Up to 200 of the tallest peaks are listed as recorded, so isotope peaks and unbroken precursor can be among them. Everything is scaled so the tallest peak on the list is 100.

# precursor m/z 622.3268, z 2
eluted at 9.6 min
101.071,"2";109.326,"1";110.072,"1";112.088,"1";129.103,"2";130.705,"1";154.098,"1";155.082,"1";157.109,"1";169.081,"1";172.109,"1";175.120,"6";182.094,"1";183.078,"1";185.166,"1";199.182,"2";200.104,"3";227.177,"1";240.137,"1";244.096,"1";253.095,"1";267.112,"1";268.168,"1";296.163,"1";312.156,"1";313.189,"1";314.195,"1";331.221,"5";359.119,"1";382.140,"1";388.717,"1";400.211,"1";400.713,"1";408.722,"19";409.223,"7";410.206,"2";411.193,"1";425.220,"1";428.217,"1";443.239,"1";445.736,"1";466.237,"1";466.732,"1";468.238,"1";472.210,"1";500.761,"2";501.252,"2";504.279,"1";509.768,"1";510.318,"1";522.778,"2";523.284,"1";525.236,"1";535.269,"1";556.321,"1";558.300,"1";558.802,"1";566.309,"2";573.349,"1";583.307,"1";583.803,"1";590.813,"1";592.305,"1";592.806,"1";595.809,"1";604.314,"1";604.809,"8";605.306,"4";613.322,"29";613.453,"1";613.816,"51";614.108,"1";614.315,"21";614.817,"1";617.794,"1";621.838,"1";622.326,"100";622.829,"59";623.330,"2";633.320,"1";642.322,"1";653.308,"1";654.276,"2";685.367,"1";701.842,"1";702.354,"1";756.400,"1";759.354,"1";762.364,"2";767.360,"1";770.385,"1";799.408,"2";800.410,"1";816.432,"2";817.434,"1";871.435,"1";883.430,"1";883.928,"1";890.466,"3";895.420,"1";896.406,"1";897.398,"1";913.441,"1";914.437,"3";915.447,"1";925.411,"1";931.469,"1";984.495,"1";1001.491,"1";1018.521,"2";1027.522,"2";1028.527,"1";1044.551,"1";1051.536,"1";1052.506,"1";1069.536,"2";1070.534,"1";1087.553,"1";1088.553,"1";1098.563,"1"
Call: QAIDNEIERR [0.99]
Modified residues: none
Molecular formula: C50H86N18O19
Theoretical neutral mass: 1242.6317 Da
Precursor mass error: +5.9 ppm
Bonds covered: 7 of 9
Source protein: Anti-sigma F factor antagonist (DEACI_2548, A0A8S0WPQ1)
Protein positions: 46-55
Organism: Acididesulfobacillus acetoxydans
Precursor neutral mass: 1242.639 Da
Residues the ladder does not order: N5-E6, I7-E8
Annotation:
* 175.120 = y1
* 331.221 = y2
* 573.349 = y4
* 816.432 = y6
* 408.722 = y6 2+
* 931.469 = y7
* 466.237 = y7 2+
* 1044.551 = y8
* 522.778 = y8 2+
* 558.300 = y9 2+
* 200.104 = b2
* 313.189 = b3
* 428.217 = b4
* 913.441 = b8
* 1069.536 = b9
* 535.269 = b9 2+
* 157.109 = y1-H2O
* 443.239 = y3-NH3
* 556.321 = y4-NH3
* 685.367 = y5-NH3
* 799.408 = y6-NH3
* 400.211 = y6-NH3 2+
* 914.437 = y7-NH3
* 1027.522 = y8-NH3
* 1098.563 = y9-NH3
* 182.094 = b2-H2O
* 183.078 = b2-NH3
* 296.163 = b3-NH3
* 410.206 = b4-H2O
* 411.193 = b4-NH3
* 525.236 = b5-NH3
* 654.276 = b6-NH3
* 767.360 = b7-NH3
* 895.420 = b8-H2O
* 896.406 = b8-NH3
* 1052.506 = b9-NH3
* 101.071 = a1
* 172.109 = a2
* 613.322 = prec-H2O 2+
* 613.816 = prec-NH3 2+
* 622.326 = prec 2+
* 244.096 = internal-NE
* 359.119 = internal-DNE
* 472.210 = internal-IDNE
* 112.088 = imm. R-NH3
* 400.713 = y6-NH3 2+ 13C
* 409.223 = y6 2+ 13C
* 523.284 = y8 2+ 13C
* 558.802 = y9 2+ 13C
* 614.315 = prec-NH3 2+ 13C
* 614.817 = prec-NH3 2+ 13C2
* 622.829 = prec 2+ 13C
* 623.330 = prec 2+ 13C2
* 800.410 = y6-NH3 13C
* 817.434 = y6 13C
* 915.447 = y7-NH3 13C
* 1028.527 = y8-NH3 13C
* 1070.534 = b9 13C

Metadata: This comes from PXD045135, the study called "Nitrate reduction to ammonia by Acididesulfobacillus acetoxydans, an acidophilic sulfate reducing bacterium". In terms of species, the sample is from Acididesulfobacillus acetoxydans. Conditions of this sample: strain: DSM 29876; material: cells; medium: anoxic basal medium with glycerol and yeast extract; time: mid-exponential phase; treatment: nitrate as electron acceptor (20 mM nitrate). Digestion was done with trypsin. MS2 spectra: HCD, acquired on Orbitrap Exploris 480.